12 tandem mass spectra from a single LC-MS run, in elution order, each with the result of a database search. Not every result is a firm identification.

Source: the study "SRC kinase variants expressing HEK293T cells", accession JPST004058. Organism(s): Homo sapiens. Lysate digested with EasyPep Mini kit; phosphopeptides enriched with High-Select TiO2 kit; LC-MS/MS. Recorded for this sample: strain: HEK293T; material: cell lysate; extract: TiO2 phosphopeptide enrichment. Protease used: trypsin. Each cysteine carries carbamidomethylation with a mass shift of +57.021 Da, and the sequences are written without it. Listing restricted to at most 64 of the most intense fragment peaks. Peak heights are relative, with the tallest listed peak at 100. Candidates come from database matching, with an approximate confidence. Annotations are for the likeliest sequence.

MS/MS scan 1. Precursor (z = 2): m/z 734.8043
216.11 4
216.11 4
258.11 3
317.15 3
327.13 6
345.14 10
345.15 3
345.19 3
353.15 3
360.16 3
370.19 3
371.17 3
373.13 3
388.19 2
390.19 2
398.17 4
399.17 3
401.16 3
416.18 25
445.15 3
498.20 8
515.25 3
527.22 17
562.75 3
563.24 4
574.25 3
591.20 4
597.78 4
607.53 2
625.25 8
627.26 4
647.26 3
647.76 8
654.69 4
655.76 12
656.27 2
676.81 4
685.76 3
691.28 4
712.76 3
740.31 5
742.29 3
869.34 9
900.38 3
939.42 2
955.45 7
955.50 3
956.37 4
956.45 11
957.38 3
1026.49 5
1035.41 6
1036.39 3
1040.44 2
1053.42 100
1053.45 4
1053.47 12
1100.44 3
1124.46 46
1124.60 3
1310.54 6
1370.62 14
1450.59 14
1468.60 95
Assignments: 498.20 y(4) | 740.31 y(6) +NQ | 869.34 y(7) +E | 956.37 y(8) +S | 1053.42 y(9) +P | 527.22 y(9)++ | 1124.46 y(10) +A | 627.26 y(11)++ +E | 1310.54 y(12) +G | 655.76 y(12)++ | 691.28 y(13)++ +A | 345.14 b(4) | 416.18 b(5) +A | 955.45 y(9)-H3PO4 | 1035.41 y(9)-H2O | 1036.39 y(9)-NH3 | 1026.49 y(10)-H3PO4 | 647.26 y(12)-NH3++ | 327.13 b(4)-H2O | 398.17 b(5)-H2O | 1040.44 b(11)-H3PO4 | 317.15 a(4) | 1468.60 precursor
Proposed peptides:
* SAGEAPSENQS[Phospho]PSK (70%)
* SAGEAPSENQSPS[Phospho]K (25%)
Too few site-determining ions to place the modification firmly.

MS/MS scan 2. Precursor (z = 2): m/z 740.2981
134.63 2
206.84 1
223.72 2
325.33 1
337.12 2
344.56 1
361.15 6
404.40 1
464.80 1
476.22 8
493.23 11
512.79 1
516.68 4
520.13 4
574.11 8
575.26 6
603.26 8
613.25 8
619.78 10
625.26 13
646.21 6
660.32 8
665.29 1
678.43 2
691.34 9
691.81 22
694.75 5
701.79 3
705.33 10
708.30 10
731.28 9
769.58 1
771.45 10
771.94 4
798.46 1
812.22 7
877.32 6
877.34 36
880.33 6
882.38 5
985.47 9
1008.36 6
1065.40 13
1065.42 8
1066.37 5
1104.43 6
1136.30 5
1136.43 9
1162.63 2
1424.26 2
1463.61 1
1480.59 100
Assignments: 476.22 y(4) | 877.32 y(7) +TGY[Phospho] | 1008.36 y(8) +M | 1065.40 y(9) +G | 1136.43 y(10) +A | 603.26 b(7) | 575.26 a(7) | 731.28 precursor-H2O++
Proposed peptides:
* GASQAGMTGY[Phospho]GM[Oxidation]PR (85%)
Monoisotopic mass: 1478.5684 Da
Bond coverage: 5 of 13

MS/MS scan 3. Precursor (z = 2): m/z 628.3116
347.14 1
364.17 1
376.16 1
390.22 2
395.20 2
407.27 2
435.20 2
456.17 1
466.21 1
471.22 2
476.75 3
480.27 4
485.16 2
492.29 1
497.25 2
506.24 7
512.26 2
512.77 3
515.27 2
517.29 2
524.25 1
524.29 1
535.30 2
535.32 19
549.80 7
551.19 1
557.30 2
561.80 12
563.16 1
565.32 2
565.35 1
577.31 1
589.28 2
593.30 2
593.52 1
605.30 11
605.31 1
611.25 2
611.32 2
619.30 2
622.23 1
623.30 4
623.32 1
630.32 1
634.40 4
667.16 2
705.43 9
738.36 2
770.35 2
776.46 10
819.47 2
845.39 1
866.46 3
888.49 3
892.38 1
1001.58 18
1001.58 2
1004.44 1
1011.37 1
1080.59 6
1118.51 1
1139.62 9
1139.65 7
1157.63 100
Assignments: 535.32 y(4) | 634.40 y(5) +V | 705.43 y(6) +A | 776.46 y(7) +A | 1001.58 y(9) +PQ | 551.19 b(5) | 622.23 b(6) +A | 524.25 b(6)-H3PO4 | 623.32 b(7)-H3PO4 | 619.30 precursor-H2O++
Proposed peptides:
* S[Phospho]SPQAAVPYKK (50%)
* SS[Phospho]PQAAVPYKK (45%)
Too few site-determining ions to place the modification firmly.

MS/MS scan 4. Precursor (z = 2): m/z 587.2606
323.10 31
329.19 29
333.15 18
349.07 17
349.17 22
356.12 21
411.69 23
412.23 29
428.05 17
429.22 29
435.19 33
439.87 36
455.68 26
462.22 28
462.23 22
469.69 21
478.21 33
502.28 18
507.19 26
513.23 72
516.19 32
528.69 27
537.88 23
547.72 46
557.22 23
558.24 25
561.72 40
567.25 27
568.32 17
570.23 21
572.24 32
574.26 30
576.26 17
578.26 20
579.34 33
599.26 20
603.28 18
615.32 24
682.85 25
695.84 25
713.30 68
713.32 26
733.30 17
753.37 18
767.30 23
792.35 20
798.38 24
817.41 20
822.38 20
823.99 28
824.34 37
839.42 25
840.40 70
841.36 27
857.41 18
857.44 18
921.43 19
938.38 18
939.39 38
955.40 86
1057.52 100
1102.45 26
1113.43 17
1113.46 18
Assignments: 599.26 y(5) | 713.30 y(6) +N | 841.36 y(7) +Q | 955.40 y(8) +N | 478.21 y(8)++ | 1102.45 y(9) +F | 333.15 b(3) +AFN | 615.32 y(6)-H3PO4 | 824.34 y(7)-NH3 | 857.41 y(8)-H3PO4 | 938.38 y(8)-NH3 | 429.22 y(8)-H3PO4++ | 469.69 y(8)-NH3++ | 558.24 b(5)-NH3 | 578.26 precursor-H2O++
Proposed peptides:
* AFNQNSS[Phospho]LGR (70%)
* AFNQNS[Phospho]SLGR (25%)
Too few site-determining ions to place the modification firmly.

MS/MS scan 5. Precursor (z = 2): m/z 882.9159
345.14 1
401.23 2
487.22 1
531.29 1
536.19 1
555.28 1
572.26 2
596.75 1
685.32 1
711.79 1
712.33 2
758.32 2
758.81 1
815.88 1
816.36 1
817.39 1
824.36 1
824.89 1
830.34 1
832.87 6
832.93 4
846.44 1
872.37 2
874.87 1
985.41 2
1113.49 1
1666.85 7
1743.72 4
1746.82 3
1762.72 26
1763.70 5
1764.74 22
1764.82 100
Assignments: 985.41 b(8) | 711.79 b(12)++ | 596.75 b(10)-H2O++ | 1764.82 precursor
Proposed peptides:
* ITEVSCKS[Phospho]PQPDPVK (55%)

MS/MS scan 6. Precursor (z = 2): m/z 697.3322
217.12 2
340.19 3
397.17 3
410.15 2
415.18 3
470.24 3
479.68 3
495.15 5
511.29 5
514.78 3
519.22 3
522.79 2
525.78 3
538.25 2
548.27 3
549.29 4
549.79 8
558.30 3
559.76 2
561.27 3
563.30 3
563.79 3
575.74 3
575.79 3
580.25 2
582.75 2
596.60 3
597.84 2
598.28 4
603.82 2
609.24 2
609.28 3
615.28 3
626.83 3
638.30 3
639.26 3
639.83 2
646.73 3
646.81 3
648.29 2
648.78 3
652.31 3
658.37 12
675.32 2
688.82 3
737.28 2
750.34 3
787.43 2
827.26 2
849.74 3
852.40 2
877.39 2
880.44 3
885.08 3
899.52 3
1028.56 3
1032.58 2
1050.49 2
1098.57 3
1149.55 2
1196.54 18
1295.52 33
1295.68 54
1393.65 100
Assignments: 511.29 y(4) | 658.37 y(5) +F | 899.52 y(7) +IQ | 1028.56 y(8) +E | 514.78 y(8)++ | 598.28 y(9)++ +S[Phospho] | 646.81 y(10)++ +P | 495.15 b(4) | 549.29 y(9)-H3PO4++ | 638.30 y(10)-NH3++ | 397.17 b(4)-H3PO4 | 1050.49 b(9)-H3PO4 | 1149.55 b(10)-H3PO4 | 688.82 precursor-NH3++ | 1393.65 precursor
Proposed peptides:
* TPS[Phospho]EIQFHQVK (85%)
Monoisotopic mass: 1392.6439 Da
Bond coverage: 6 of 10

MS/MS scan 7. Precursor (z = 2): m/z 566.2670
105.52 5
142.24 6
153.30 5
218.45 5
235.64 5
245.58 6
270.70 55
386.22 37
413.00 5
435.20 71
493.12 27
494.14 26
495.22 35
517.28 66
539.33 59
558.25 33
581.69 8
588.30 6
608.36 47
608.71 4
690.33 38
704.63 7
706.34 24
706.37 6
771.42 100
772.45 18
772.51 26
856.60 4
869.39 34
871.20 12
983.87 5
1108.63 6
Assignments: 539.33 y(5) | 706.34 y(6) +S[Phospho] | 869.39 y(7) +Y | 435.20 y(7)++ | 608.36 y(6)-H3PO4 | 771.42 y(7)-H3PO4 | 386.22 y(7)-H3PO4++ | 495.22 b(4)-H3PO4 | 517.28 precursor-H3PO4++ | 494.14 int(YYS[Phospho])
Proposed peptides:
* VYYS[Phospho]PPVAR (90%)
Monoisotopic mass: 1130.5162 Da
Bond coverage: 3 of 8

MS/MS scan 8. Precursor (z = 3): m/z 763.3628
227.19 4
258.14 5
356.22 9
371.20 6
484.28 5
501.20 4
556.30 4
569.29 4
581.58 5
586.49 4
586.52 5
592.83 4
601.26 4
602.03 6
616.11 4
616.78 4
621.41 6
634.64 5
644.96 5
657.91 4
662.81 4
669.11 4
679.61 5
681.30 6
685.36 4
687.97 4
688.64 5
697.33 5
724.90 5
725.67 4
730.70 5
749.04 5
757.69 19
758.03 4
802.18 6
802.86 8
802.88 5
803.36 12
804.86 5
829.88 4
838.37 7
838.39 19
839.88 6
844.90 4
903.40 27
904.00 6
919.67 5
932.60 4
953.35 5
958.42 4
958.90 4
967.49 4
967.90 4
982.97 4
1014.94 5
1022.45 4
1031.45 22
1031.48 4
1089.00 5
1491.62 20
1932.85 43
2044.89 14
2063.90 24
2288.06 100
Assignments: 371.20 y(3) +SHK | 1491.62 y(12) | 802.86 y(13)++ +L | 838.37 y(14)++ +A | 1932.85 y(16) +QE | 644.96 y(16)+++ | 1031.45 y(17)++ +E | 725.67 y(18)+++ +L | 356.22 b(3) +LLE | 484.28 b(4) +Q | 958.42 y(8)-NH3 | 697.33 y(12)-H3PO4++ | 829.88 y(14)-NH3++ | 2044.89 y(17)-NH3 | 1022.45 y(17)-H2O++ | 730.70 precursor-H3PO4+++ | 757.69 precursor-NH3+++ | 2288.06 precursor | 803.36 y(13)++ isotope
Proposed peptides:
* LLEQEALMEQQDPKS[Phospho]PSHK (80%)
* LLEQEALMEQQDPKSPS[Phospho]HK (5%)
Too few site-determining ions to place the modification firmly.

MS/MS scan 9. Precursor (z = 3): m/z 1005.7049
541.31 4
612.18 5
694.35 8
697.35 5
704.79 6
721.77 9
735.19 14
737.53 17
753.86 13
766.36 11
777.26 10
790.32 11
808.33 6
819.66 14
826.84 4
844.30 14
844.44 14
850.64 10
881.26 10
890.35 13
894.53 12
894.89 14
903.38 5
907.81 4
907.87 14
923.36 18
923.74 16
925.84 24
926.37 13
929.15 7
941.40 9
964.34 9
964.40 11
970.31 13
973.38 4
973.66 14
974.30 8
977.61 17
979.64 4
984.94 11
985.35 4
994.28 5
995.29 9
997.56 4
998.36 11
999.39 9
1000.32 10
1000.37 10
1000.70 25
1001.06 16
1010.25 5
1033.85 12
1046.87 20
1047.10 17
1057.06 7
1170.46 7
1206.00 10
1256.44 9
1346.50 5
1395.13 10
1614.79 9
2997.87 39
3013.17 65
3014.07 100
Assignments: 808.33 y(7) | 923.36 y(8) +D | 704.79 y(12)++ | 907.87 y(15)++ +YNE | 790.32 b(7) | 1046.87 b(17)++
Proposed peptides:
* HSTS[Phospho]PSLDS[Phospho]EYNEELNEDDSQSDEK (15%)
* HSTS[Phospho]PSLDSEY[Phospho]NEELNEDDSQSDEK (15%)
Too few site-determining ions to place the modification firmly.

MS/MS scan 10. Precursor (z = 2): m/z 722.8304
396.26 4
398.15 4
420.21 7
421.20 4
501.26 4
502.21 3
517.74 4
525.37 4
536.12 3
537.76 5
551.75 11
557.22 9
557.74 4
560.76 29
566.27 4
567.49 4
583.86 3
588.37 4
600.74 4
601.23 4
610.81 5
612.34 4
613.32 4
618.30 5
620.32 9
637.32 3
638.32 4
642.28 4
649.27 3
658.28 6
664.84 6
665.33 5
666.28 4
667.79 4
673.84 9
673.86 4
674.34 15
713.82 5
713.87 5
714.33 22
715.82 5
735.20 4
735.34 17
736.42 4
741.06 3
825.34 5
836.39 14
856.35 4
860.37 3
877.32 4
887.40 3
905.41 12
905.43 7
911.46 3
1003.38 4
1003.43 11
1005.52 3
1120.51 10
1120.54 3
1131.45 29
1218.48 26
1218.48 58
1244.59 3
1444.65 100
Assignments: 420.21 y(3) +NMR | 620.32 y(5) +SL | 735.34 y(6) +D | 836.39 y(7) +T | 1003.38 y(8) +S[Phospho] | 1131.45 y(9) +Q | 1218.48 y(10) +S | 666.28 y(11)++ +L | 825.34 b(7) | 905.41 y(8)-H3PO4 | 557.22 y(9)-H2O++ | 1120.51 y(10)-H3PO4 | 560.76 y(10)-H3PO4++ | 600.74 y(10)-H2O++ | 601.23 y(10)-NH3++ | 612.34 b(6)-H3PO4 | 673.84 precursor-H3PO4++ | 713.82 precursor-H2O++ | 714.33 precursor-NH3++ | 1444.65 precursor | 674.34 precursor-H3PO4++ isotope
Proposed peptides:
* ILSQS[Phospho]TDSLNMR (98%)
Monoisotopic mass: 1443.6429 Da
Bond coverage: 8 of 11

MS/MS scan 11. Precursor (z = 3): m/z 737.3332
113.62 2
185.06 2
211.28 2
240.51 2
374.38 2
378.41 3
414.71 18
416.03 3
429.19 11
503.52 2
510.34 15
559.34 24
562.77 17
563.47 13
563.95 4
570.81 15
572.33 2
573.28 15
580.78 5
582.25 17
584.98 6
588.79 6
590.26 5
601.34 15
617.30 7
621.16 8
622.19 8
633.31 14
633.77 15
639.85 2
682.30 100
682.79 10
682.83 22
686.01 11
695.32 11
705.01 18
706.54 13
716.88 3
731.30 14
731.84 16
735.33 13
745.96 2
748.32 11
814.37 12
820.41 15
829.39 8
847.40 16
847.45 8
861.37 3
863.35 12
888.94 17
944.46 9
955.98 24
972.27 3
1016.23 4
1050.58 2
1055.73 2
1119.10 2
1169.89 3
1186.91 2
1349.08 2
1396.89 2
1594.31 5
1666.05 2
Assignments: 601.34 y(5) | 633.77 y(11)++ | 682.30 y(12)++ +P | 731.84 y(13)++ +V | 617.30 b(6) | 748.32 b(7) +M | 847.40 b(8) +V | 944.46 b(9) +P | 633.31 y(12)-H3PO4++ | 955.98 y(18)-H3PO4++ | 731.30 b(7)-NH3 | 829.39 b(8)-H2O
Proposed peptides:
* NSSQSLMVPQSGS[Phospho]PEPESIR (80%)
* NSSQSLMVPQS[Phospho]GSPEPESIR (10%)
Too few site-determining ions to place the modification firmly.

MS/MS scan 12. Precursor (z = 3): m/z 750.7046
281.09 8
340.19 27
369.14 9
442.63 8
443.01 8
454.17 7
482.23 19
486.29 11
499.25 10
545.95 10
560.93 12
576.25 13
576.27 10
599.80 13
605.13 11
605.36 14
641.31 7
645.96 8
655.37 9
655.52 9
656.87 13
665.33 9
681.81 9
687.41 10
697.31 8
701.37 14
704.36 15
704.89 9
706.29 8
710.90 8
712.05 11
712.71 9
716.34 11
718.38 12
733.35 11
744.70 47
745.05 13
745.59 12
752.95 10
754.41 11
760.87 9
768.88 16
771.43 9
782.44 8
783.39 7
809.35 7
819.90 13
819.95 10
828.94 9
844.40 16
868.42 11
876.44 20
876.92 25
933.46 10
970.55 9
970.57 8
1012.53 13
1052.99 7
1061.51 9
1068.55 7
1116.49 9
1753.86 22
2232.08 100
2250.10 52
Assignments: 1068.55 y(9) | 704.36 y(12)++ +PLE | 768.88 y(13)++ +E | 876.44 y(15)++ +NT | 1061.51 y(18)++ +EQI | 499.25 b(4) | 970.55 y(9)-H3PO4 | 655.37 y(12)-H3PO4++ | 1012.53 y(18)-H3PO4++ | 1052.99 y(18)-NH3++ | 369.14 b(3)-NH3 | 482.23 b(4)-NH3 | 697.31 b(6)-NH3 | 744.70 precursor-H2O+++ | 2250.10 precursor
Proposed peptides:
* QEQINTEPLEDTVLS[Phospho]PTKK (75%)
* QEQINTEPLEDTVLSPT[Phospho]KK (5%)
* QEQINTEPLEDT[Phospho]VLSPTKK (5%)
Too few site-determining ions to place the modification firmly.